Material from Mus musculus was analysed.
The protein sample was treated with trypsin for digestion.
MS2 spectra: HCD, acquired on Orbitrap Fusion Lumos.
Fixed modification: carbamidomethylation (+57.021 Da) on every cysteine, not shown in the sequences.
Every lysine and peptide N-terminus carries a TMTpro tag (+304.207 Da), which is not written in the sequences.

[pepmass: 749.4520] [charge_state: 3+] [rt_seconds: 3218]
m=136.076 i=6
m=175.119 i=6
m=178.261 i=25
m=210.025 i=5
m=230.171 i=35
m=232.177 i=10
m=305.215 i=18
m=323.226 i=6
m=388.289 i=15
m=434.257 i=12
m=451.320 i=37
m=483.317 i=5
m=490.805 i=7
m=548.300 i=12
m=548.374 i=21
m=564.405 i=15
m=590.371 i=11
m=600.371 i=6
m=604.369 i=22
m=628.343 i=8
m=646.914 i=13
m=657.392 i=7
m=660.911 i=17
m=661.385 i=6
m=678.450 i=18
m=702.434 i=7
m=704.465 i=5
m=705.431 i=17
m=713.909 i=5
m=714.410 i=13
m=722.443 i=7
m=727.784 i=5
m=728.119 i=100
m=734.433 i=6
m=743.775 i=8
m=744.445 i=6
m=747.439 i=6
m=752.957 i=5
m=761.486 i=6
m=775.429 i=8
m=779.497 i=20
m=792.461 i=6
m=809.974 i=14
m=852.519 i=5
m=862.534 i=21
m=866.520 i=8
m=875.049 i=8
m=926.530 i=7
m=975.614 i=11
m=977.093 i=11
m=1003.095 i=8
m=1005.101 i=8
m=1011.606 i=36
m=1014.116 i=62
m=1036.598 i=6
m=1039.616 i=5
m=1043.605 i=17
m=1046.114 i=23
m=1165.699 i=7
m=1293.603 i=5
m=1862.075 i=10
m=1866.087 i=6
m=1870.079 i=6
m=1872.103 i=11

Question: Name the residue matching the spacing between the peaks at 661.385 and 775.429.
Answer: A residue mass of 114.043, that of asparagine (N), matches the observed gap of 114.044.

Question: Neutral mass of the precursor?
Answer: It comes to 2245.334 Da, via (m/z − 1.00728) × 3.

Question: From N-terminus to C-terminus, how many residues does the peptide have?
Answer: 11 residues.

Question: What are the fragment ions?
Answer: 451.320 y1 +K | 564.405 y2 +L | 678.450 y3 +N | 779.497 y4 +T | 926.530 y5 +M(+15.99) | 1039.616 y6 +L | 434.257 b1 +E | 548.300 b2 +N | 661.385 b3 +L | 775.429 b4 +N | 604.369 b5++ +K | 660.911 b6++ +L | 734.433 b7++ +M(+15.99) | 761.486 y4-H2O | 862.534 y5-CH4SO | 975.614 y6-CH4SO | 728.119 precursor-CH4SO+++ | 743.775 precursor-NH3+++ | 305.215 tag ion

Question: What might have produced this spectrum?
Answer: ENLNKLM(+15.99)TNLK
How sure: 0.99

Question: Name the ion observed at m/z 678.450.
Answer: The signal at m/z 678.450 corresponds to y3, namely the last 3 residues (NLK), charge 1+.

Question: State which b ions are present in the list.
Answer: b1, b2, b3, b4, b5, b6 and b7.